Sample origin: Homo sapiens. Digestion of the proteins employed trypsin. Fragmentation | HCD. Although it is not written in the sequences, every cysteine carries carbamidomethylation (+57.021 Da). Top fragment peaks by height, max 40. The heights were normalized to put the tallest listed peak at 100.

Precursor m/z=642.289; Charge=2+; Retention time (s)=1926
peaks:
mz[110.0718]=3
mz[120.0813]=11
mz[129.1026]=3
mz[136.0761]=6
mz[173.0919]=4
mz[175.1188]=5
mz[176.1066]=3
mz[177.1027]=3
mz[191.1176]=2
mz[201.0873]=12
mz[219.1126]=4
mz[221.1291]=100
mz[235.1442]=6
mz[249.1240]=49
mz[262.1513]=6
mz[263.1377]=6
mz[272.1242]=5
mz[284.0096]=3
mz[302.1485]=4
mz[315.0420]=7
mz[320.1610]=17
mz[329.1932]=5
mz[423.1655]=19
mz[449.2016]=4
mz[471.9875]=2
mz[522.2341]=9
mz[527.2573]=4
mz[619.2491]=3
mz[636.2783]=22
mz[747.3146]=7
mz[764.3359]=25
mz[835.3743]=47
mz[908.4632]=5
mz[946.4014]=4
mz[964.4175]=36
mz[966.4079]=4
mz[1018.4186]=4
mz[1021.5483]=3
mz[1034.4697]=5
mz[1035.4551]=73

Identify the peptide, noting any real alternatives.
TFAEAQN[Deamidated]VCSR - very strong, 99%

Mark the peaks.
175.12 is y1, 262.15 is y2, 636.28 is y5, 764.34 is y6, 835.37 is y7, 964.42 is y8, 1035.46 is y9, 249.12 is b2, 320.16 is b3, 449.20 is b4, 619.25 is y5-NH3, 747.31 is y6-NH3, 946.40 is y8-H2O, 1018.42 is y9-NH3, 302.15 is b3-H2O, 221.13 is a2, 173.09 is int AE-CO, 191.12 is int FA-CO, 201.09 is int AE, 219.11 is int FA, 272.12 is int AEA, 120.08 is imm. F

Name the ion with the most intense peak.
The m/z 221.1291 peak is a2, meaning the first 2 residues (TF), charge 1+, minus CO.

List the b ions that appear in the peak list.
b2, b3 and b4.

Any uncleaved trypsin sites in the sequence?
None present.